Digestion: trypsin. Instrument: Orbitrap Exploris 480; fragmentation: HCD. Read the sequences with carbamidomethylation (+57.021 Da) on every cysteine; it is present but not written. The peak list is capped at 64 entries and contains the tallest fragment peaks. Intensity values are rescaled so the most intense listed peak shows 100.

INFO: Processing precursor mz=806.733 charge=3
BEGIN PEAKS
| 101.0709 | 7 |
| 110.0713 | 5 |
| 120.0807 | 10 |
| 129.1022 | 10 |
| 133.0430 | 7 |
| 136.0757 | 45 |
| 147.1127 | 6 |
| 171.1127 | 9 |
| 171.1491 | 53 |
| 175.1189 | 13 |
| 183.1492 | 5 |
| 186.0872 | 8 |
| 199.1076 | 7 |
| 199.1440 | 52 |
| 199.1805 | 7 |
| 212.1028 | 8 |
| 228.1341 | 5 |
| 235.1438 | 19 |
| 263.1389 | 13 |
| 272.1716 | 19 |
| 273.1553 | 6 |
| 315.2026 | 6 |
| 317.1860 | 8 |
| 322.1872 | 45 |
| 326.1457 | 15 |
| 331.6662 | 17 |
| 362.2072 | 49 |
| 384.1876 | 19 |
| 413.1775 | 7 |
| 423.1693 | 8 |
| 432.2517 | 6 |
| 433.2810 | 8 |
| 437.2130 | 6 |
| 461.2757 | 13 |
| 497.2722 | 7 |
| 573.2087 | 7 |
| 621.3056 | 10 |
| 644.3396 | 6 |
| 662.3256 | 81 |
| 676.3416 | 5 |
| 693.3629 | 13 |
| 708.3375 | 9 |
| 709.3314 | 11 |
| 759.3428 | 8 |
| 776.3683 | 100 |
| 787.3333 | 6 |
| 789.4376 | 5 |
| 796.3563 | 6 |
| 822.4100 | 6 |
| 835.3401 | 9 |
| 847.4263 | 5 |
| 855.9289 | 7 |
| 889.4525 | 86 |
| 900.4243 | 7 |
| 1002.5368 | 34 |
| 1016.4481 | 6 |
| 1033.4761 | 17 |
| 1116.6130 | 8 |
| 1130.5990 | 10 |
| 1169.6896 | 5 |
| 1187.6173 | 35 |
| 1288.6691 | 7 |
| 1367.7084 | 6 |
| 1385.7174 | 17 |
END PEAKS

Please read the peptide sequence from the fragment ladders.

The 3+ precursor at m/z 806.733 corresponds to a neutral mass of 2417.177 Da.

y series, read from the C-terminus, starting from water plus a proton (19.018):
y1 175.1189: +156.1011 = R
y2 322.1872: +147.0683 = F
y3 437.2130: +115.0258 = D
y5 662.3256: +225.1126 = a gap that could be P + Q
y6 776.3683: +114.0427 = N
y7 889.4525: +113.0842 = L/I
y8 1002.5368: +113.0843 = L/I
y9 1130.5990: +128.0622 = Q
y10 1187.6173: +57.0183 = G
y11 1288.6691: +101.0518 = T
y12 1385.7174: +97.0483 = P
Step from the final y ion to the whole peptide (MH+): 1032.47 = a stretch of undetermined residues

Here is the b series, read from the N-terminus and starting from a proton (1.007):
b2 199.1440: +198.1367 = a mass that would fit V + V
b3 362.2072: +163.0632 = Y
b4 461.2757: +99.0685 = V
b5 621.3056: +160.0299 = C(+57.02)
b6 708.3375: +87.0319 = S
b 1033.4761: +325.1386 = a stretch of undetermined residues

That gives (198.1367 Da)YVCS(325.1386 Da)PTGQLLN(225.1126 Da)DFR; these steps do not settle the rest. I and L are not distinguished.

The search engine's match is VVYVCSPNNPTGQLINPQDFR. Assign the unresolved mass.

- VV: calculated 198.137, observed 198.1367
- PNN: calculated 325.139, observed 325.1386
- PQ: calculated 225.111, observed 225.1126
The peptide's calculated mass is 2417.180 Da.

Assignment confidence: 99%
Annotated peaks: {"776.3683": "y6", "889.4525": "y7", "662.3256": "y5", "171.1491": "a2", "199.1440": "b2", "362.2072": "b3", "136.0757": "imm Y", "322.1872": "y2", "1187.6173": "y10", "1002.5368": "y8", "384.1876": "internal PTGQ", "235.1438": "internal VY-CO", "331.6662": "y5 2+", "1033.4761": "b9", "1385.7174": "y12", "326.1457": "internal PNN", "263.1389": "internal VY", "175.1189": "y1", "693.3629": "y12 2+", "461.2757": "b4", "621.3056": "b5", "1130.5990": "y9", "120.0807": "imm F", "708.3375": "b6", "171.1127": "internal PT-CO", "186.0872": "internal GQ", "212.1028": "internal PN", "423.1693": "internal YVC", "759.3428": "y6-NH3", "433.2810": "a4", "1288.6691": "y11", "101.0709": "imm Q", "133.0430": "imm C(cam)", "413.1775": "internal SPNN", "199.1076": "internal PT", "497.2722": "internal PTGQL", "855.9289": "y15 2+", "1016.4481": "b9-NH3", "437.2130": "y3", "1367.7084": "y12-H2O", "228.1341": "internal IN"}